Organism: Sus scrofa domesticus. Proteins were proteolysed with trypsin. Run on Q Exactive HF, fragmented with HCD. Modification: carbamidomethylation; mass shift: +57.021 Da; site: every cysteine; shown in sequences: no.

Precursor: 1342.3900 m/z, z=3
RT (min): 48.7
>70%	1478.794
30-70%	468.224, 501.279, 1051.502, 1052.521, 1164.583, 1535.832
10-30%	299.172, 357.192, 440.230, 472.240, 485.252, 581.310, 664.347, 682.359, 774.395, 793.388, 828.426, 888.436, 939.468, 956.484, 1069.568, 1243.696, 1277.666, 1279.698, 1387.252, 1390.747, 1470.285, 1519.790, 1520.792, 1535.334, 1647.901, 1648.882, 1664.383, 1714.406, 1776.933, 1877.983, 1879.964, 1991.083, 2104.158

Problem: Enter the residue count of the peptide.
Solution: Its length is 36 residues.

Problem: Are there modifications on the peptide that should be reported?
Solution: None to report.

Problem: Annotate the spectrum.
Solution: 1478.794 y27^2 | 501.279 y4 | 1051.502 y8 | 468.224 b4-17 | 1164.583 y9 | 1535.832 y28^2 iso1 | 888.436 y7 | 1277.666 y10 | 1877.983 y15 | 581.310 b5-17 | 1470.285 y27-17^2 | 1390.747 y11 | 1243.696 y21^2 | 1520.792 y12 iso1 | 1519.790 y12 | 1069.568 b9 | 682.359 b6-17 | 1647.901 y13 | 1535.334 y28^2 | 1991.083 y16 | 485.252 b4 | 956.484 b8 | 828.426 b7 | 1714.406 y31^2 | 774.395 y6 | 939.468 b8-17 | 472.240 int(LTEQ) | 299.172 b3 | 2104.158 y17 | 1776.933 y14 | 357.192 int(IGW)

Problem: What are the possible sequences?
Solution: QIGWLTEQLPSGGTAPTLALLTEKELLLYNCLPQTR
Probability correct: 99%